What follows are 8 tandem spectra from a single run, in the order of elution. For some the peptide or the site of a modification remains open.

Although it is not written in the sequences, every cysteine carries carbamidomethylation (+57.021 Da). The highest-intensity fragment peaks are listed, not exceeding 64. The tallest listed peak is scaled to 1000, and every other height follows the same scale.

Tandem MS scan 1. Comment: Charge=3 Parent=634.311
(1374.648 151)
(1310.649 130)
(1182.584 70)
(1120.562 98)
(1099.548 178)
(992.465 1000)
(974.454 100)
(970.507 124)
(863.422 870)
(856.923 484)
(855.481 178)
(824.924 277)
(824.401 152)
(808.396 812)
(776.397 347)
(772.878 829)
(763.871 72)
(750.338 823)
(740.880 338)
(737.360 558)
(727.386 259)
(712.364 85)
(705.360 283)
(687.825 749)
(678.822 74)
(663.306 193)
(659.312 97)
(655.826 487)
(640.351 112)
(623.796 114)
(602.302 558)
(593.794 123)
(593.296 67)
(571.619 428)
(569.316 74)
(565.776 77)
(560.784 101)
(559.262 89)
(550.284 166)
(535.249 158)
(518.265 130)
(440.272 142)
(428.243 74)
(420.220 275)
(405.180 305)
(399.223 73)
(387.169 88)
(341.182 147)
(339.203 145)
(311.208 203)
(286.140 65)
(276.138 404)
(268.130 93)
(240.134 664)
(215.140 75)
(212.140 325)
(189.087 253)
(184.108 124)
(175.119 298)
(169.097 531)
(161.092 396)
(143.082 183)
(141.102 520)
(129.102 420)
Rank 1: STPAAVGAM[Oxidation]EDKSAEHKR
Confidence: 99%
Modified residues: oxidation on M9; Explained intensity: 54%; Measured neutral mass: 1899.911 Da
Annotated peaks: 161.092 a2+; 175.119 y1+; 189.087 b2+; 240.134 int. PAA; 268.130 b3-H2O+; 286.140 b3+; 339.203 int. PAAV; 341.182 int. TPAA; 428.243 y7++; 440.272 y3+; 550.284 y9++; 569.316 y4+; 571.619 y16+++; 623.796 y10++; 640.351 y5+; 655.826 y12-CH4SO++; 659.312 y11++; 678.822 y12-H2O++; 687.825 y12++; 705.360 y13-CH4SO++; 727.386 y6+; 737.360 y13++; 740.880 y14-CH4SO++; 763.871 y14-H2O++; 772.878 y14++; 776.397 y15-CH4SO++; 808.396 y15++; 824.924 y16-CH4SO++; 855.481 y7+; 856.923 y16++; 970.507 y8+; 1099.548 y9+; 1182.584 y10-CH4SO+; 1310.649 y12-CH4SO+; 1374.648 y12+

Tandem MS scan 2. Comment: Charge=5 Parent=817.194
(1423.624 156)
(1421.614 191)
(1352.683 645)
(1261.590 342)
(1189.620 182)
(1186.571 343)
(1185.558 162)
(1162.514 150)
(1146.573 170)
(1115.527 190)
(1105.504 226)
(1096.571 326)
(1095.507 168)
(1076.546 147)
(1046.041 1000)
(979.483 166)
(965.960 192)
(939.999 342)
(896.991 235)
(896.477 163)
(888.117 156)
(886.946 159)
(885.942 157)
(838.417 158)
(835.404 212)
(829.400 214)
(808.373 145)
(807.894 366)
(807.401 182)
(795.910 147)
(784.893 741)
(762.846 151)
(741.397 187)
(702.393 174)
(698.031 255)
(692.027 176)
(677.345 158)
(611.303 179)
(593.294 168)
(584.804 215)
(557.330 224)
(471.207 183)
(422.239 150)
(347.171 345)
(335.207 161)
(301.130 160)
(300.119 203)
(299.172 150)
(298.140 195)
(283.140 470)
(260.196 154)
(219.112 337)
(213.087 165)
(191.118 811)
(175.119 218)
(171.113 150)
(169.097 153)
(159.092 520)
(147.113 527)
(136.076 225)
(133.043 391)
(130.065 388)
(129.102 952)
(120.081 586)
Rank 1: AFQYVETHGEVCPANWTPDSPTIKPSPAASKEYFQK isolated at M+1
Confidence: 85%
Alternative assignments: anything else [15%]
Modified residues: only the fixed ones; Explained intensity: 54%; Measured neutral mass: 4080.934 Da (M+1 peak)
Annotated peaks: 120.081 imm. F; 129.102 y1-H2O+; 133.043 imm. C(cam); 136.076 imm. Y; 147.113 y1+; 159.092 imm. W; 169.097 int. PA; 191.118 a2+; 213.087 int. PD; 219.112 b2+; 283.140 int. PAN; 300.119 int. PDS; 301.130 int. NW; 347.171 b3+; 422.239 y3+; 584.804 y10++; 611.303 int. PDSPTI; 896.477 y16++; 939.999 y17++; 1046.041 y19++; 1096.571 y20++; 1162.514 b10+; 1261.590 b11+; 1352.683 y12+; 1421.614 b12+

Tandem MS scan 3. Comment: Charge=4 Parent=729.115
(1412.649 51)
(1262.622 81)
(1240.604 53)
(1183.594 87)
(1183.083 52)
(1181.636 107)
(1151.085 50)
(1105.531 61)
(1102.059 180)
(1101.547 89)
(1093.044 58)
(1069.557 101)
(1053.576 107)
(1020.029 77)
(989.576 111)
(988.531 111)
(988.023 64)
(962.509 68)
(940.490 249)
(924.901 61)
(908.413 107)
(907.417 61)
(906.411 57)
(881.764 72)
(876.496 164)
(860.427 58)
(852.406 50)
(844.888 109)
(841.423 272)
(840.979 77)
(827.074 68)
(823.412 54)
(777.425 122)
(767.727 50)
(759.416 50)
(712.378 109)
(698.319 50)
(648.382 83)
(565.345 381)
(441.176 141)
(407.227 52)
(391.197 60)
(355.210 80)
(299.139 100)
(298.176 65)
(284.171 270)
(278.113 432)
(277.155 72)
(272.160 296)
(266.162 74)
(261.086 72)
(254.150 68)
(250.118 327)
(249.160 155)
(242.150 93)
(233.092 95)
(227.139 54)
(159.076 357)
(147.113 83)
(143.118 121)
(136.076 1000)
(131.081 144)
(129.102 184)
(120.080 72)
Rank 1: TGLYNYYDDEKEKLQIVEM[Oxidation]PLAHK
Confidence: 99%
Modified residues: oxidation on M19; Explained intensity: 75%; Measured neutral mass: 2912.431 Da
Annotated peaks: 129.102 y1-H2O+; 131.081 a2+; 136.076 imm. Y; 147.113 y1+; 159.076 b2+; 242.150 int. LQ; 249.160 int. LY-CO; 250.118 int. YN-CO; 254.150 b3-H2O+; 266.162 y2-H2O+; 272.160 b3+; 277.155 int. LY; 278.113 int. YN; 284.171 y2+; 355.210 y3+; 391.197 int. LYN; 441.176 int. YNY; 565.345 y5+; 648.382 y6-CH4SO+; 712.378 y6+; 777.425 y7-CH4SO+; 823.412 y7-H2O+; 827.074 y20+++; 841.423 y7+; 876.496 y8-CH4SO+; 940.490 y8+; 962.509 y16++; 988.023 y17-CH4SO++; 988.531 y17-CH4SO++ isotope; 989.576 y9-CH4SO+; 1020.029 y17++; 1053.576 y9+; 1093.044 y18-NH3++; 1151.085 y19-CH4SO++; 1181.636 y10+; 1183.083 y19++; 1183.594 y19++ isotope

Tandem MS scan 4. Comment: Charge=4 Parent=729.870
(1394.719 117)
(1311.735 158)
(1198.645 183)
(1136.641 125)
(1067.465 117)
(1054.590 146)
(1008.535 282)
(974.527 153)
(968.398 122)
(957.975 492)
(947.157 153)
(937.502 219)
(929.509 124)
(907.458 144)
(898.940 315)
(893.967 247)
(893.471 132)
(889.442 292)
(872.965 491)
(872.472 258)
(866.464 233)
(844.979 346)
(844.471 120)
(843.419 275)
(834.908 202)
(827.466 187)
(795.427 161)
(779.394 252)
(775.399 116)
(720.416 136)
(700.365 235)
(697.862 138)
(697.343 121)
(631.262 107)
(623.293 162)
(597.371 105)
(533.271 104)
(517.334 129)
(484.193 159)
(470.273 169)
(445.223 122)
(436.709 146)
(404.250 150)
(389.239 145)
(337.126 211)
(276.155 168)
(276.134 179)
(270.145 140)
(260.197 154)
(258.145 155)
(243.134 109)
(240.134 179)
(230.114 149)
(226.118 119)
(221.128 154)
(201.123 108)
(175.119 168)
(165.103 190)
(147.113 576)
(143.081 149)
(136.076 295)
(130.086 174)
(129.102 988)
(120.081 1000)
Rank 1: FQKEIENLTQQYEEKAAAYDKLEK
Confidence: 99%
Modified residues: none; Explained intensity: 58%; Measured neutral mass: 2915.451 Da
Annotated peaks: 120.081 imm. F; 129.102 y1-H2O+; 130.086 y1-NH3+; 136.076 imm. Y; 143.081 int. AA; 147.113 y1+; 230.114 int. TQ; 243.134 int. EI; 258.145 y2-H2O+; 276.134 b2+; 276.155 y2+; 389.239 y3+; 436.709 b7-NH3++; 445.223 b7++; 517.334 y4+; 533.271 b4+; 697.862 y12++; 775.399 b6+; 779.394 y13++; 795.427 y6+; 834.908 y14-NH3++; 843.419 y14++; 866.464 y7+; 889.442 b7+; 898.940 y15-NH3++; 907.458 y15++; 937.502 y8+; 957.975 y16++; 1008.535 y9+; 1136.641 y10+; 1394.719 y12+

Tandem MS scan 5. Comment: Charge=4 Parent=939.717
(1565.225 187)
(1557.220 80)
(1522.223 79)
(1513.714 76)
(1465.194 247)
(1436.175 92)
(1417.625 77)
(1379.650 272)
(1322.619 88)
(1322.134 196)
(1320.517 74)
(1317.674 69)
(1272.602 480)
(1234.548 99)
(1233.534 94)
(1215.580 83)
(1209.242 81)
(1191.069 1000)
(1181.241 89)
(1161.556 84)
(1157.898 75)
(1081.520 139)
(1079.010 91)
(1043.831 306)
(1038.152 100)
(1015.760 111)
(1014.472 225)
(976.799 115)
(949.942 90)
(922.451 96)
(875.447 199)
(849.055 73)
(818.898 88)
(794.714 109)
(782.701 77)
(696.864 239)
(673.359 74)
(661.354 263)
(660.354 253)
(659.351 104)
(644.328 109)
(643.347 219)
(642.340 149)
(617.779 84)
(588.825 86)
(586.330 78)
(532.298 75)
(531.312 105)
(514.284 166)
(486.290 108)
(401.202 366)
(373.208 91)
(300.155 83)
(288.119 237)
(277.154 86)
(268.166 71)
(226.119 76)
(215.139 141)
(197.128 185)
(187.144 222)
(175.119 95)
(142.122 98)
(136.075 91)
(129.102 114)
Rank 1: ITADLLSNGIDVYPQKEFDEDSEDRLVNEKFR
Confidence: 99%
Modified residues: none; Explained intensity: 59%; Measured neutral mass: 3754.839 Da
Annotated peaks: 136.075 imm. Y; 175.119 y1+; 187.144 a2+; 197.128 b2-H2O+; 215.139 b2+; 226.119 int. PQ; 268.166 b3-H2O+; 288.119 int. TAD; 300.155 int. ADL; 373.208 a4+; 401.202 b4+; 486.290 a5+; 514.284 b5+; 531.312 y8++; 588.825 y9++; 696.864 y11++; 818.898 y13++; 949.942 y15++; 976.799 y24+++; 1014.472 y16++; 1043.831 y26+++; 1081.520 y27+++; 1181.241 y30+++; 1191.069 y19++; 1272.602 y20++; 1322.134 y21++; 1379.650 y22++; 1436.175 y23++; 1565.225 y26++

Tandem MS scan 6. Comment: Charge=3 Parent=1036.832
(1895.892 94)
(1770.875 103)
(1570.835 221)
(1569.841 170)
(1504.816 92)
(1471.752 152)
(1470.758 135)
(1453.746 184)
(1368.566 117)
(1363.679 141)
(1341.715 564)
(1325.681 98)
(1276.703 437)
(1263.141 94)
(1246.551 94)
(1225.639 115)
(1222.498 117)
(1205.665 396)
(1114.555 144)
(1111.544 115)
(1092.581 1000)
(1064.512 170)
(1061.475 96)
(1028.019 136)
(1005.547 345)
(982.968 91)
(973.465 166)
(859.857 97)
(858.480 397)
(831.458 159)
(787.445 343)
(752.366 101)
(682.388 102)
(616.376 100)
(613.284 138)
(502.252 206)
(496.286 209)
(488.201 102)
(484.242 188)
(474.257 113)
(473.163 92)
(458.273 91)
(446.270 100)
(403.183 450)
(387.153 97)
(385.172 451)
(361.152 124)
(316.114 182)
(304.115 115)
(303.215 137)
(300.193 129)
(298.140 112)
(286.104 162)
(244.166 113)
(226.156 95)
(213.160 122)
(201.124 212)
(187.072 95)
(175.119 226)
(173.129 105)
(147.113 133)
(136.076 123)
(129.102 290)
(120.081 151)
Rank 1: ADEATTQKQSGEDNQDLAISFAGNGLSALR isolated at M+1
Confidence: 85%
Alternative assignments: anything else [15%]
Modified residues: none; Explained intensity: 42%; Measured neutral mass: 3107.474 Da (M+1 peak)
Annotated peaks: 120.081 imm. F; 175.119 y1+; 187.072 b2+; 316.114 b3+; 387.153 b4+; 403.183 int. EATT; 446.270 y4+; 473.163 int. DNQD; 488.201 b5+; 616.376 y6+; 787.445 y8+; 858.480 y9+; 859.857 b16++; 973.465 b9+; 1005.547 y10+; 1092.581 y11+; 1205.665 y12+; 1246.551 b12+; 1276.703 y13+; 1504.816 y15+

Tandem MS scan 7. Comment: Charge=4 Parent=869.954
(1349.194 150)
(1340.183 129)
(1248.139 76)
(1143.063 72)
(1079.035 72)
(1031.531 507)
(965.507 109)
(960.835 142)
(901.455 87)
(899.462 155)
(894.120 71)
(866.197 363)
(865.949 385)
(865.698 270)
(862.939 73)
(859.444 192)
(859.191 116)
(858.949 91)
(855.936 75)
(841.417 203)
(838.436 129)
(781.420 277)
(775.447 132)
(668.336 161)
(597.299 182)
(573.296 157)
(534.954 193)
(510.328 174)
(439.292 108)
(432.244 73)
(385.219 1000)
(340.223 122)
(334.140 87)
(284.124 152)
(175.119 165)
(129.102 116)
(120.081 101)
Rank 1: RLDPDAIPSPIQVIEDDRNNRGTEPFVTGVR
Confidence: 90%
Modified residues: none; Explained intensity: 76%; Measured neutral mass: 3475.787 Da
Annotated peaks: 120.081 imm. F; 175.119 y1+; 284.124 int. PDA; 385.219 b3+; 534.954 y14+++; 573.296 y15+++; 597.299 b5+; 668.336 b6+; 775.447 y7+; 781.420 b7+; 859.444 y15++; 865.698 precursor-NH3++++; 865.949 precursor-NH3++++ isotope; 866.197 precursor-NH3++++ 2nd isotope; 899.462 y24+++; 901.455 b24+++; 960.835 y26+++; 965.507 b9+; 1031.531 y28+++; 1079.035 y19-NH3++; 1143.063 y20-NH3++; 1248.139 y22-NH3++; 1340.183 y24-NH3++

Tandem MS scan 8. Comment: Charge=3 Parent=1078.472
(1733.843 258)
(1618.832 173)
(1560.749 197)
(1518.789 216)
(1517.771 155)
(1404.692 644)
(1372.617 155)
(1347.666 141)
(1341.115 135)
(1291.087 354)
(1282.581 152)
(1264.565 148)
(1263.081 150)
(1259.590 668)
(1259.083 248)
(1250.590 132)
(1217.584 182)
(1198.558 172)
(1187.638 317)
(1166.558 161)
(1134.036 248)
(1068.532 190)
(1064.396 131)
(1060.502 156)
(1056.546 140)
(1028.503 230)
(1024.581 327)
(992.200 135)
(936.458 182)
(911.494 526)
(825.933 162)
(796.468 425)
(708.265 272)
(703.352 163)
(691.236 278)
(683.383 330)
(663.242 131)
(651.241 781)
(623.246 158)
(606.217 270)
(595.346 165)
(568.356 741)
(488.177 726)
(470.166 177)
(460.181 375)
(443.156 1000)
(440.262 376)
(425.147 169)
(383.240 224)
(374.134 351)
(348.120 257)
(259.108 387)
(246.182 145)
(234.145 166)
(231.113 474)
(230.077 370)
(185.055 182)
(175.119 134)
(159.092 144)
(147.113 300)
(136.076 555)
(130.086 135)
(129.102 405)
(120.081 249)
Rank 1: Q[Deamidated]FDNYGEEFTMHDTIGCYLDIDKGHVK
Confidence: 50%
Alternative assignments: QFDN[Deamidated]YGEEFTMHDTIGCYLDIDKGHVK [20%]; QFDNYGEEFTMHDTIGCYLDIDKGHVK isolated at M+1 [15%]
Measured neutral mass: 3232.394 Da
Annotated peaks (best match): 120.081 imm. F; 129.102 y1-H2O+; 130.086 y1-NH3+; 136.076 imm. Y; 147.113 y1+; 230.077 int. DN; 246.182 y2+; 259.108 b2-H2O+; 374.134 b3-H2O+; 383.240 y3+; 440.262 y4+; 488.177 b4-H2O+; 568.356 y5+; 651.241 b5-H2O+; 683.383 y6+; 708.265 b6-H2O+; 796.468 y7+; 911.494 y8+; 1024.581 y9+; 1187.638 y10+; 1347.666 y11+; 1404.692 y12+; 1517.771 y13+; 1618.832 y14+; 1733.843 y15+

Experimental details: The material is from Homo sapiens. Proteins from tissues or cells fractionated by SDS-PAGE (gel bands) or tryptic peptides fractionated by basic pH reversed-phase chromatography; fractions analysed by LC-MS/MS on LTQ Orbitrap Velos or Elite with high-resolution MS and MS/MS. Conditions of this sample: clinical group: histologically normal; time: fetal; material: gut; extract: basic reversed-phase peptide fractionation; method: basic reversed-phase fractionation, LTQ Orbitrap Elite; fraction: 23. The sample was digested using trypsin. Fragmentation mode: HCD.